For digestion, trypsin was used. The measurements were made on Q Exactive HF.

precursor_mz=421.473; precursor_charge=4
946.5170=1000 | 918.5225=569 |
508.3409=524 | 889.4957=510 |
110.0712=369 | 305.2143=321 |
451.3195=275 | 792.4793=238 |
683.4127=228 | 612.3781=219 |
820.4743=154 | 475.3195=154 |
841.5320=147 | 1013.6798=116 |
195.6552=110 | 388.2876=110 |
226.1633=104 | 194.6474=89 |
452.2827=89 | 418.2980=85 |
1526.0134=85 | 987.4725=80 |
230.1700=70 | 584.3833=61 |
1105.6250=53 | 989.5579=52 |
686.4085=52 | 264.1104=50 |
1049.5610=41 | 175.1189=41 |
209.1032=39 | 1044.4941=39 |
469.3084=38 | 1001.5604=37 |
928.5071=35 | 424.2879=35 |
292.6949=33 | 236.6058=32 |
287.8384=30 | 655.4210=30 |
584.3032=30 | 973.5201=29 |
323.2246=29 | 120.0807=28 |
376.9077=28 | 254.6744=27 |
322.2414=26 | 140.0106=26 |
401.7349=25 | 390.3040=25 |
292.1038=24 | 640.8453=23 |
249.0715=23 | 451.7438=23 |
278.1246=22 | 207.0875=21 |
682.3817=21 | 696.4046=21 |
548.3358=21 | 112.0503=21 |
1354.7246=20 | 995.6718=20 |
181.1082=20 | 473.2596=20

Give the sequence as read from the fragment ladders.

The precursor at m/z 421.473, charge 4+, has a neutral mass of 1681.863 Da.

y ions, from the C-terminus, starting at water plus a proton (19.018):
y1 451.3195: +432.3017 = K(+304.21)
y2 508.3409: +57.0214 = G
y4 696.4046: +188.0637 = tentatively G + M, or S + T, order unknown
Delta mass, final y ion to intact peptide (MH+): 986.47 = a gap of unknown composition

From the N-terminus, the b series, with one proton (1.007) as its origin:
b1 418.2980: +417.2907 = L/I with the terminal +304.21
b2 475.3195: +57.0215 = G
b3 612.3781: +137.0586 = H
b4 683.4127: +71.0346 = A
b5 820.4743: +137.0616 = H
b6 987.4725: +166.9982 = S(+79.97)
b7 1044.4941: +57.0216 = G
Last b ion to MH+ minus water: 620.37 = a gap of unknown composition

Given the precursor mass, the b ion at 1044.4941 and the y ion at 508.3409 break bonds that are 131.04 apart: M

The matched peptide reads (+304.21)-IGHAHS(+79.97)GMGK(+304.21) and has a calculated mass of 1681.862 Da. The steps do not tell L from I, so the letters chosen there are not shown by the ladders.

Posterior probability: 0.99
Interpreted peaks:
946.5170,b7-H3PO4
508.3409,y2
889.4957,b6-H3PO4
110.0712,imm. H
305.2143,whole tag
451.3195,y1
792.4793,a5
683.4127,b4
612.3781,b3
820.4743,b5
475.3195,b2
226.1633,y1^2
418.2980,b1
987.4725,b6
584.3833,a3
209.1032,internal HA
1044.4941,b7
655.4210,a4
584.3032,y9-H3PO4^2
973.5201,y7-H3PO4
254.6744,y2^2
401.7349,b5-H2O^2
390.3040,a1
451.7438,y6-H3PO4^2
696.4046,y4
181.1082,internal HA-CO